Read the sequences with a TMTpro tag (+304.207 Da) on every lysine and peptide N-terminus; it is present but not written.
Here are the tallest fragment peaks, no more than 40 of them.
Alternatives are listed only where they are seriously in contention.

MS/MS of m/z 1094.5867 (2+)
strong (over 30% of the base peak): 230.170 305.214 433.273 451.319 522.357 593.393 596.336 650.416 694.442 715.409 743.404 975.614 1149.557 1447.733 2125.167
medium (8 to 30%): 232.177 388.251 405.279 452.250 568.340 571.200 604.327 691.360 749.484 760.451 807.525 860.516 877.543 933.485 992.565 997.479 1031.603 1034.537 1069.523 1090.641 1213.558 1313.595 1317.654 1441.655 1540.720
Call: M[Oxidation]SESLETDPAITAAK 0.99
Mods: oxidation on M1; Monoisotopic mass: 2187.1590 Da; Share of listed intensity explained: 46%; Bonds covered: 9 of 14; Protein: Ras-related protein Rab-3C (Rab3c, P62823); Location: 195-209; Measured neutral mass: 2187.159 Da; Residues whose order the peaks leave open: S2-E6, P9-A10
Ions assigned:
- 305.214: cleaved tag
- 451.319: y1
- 452.250: b1
- 522.357: y2
- 593.393: y3
- 604.327: b3-CH4SO
- 691.360: b4-CH4SO
- 694.442: y4
- 807.525: y5
- 933.485: b6-CH4SO
- 975.614: y7
- 997.479: b6
- 1034.537: b7-CH4SO
- 1090.641: y8
- 1149.557: b8-CH4SO
- 1213.558: b8
- 1317.654: b10-CH4SO

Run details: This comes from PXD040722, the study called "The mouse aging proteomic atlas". The origin of the sample is Mus musculus. Recorded for this sample: strain: C57BL/6J; genotype: wild type; mixed in run: ages 6, 15, 24 and 30 months. Proteins were subjected to digestion with trypsin. Instrument used: Orbitrap Fusion Lumos.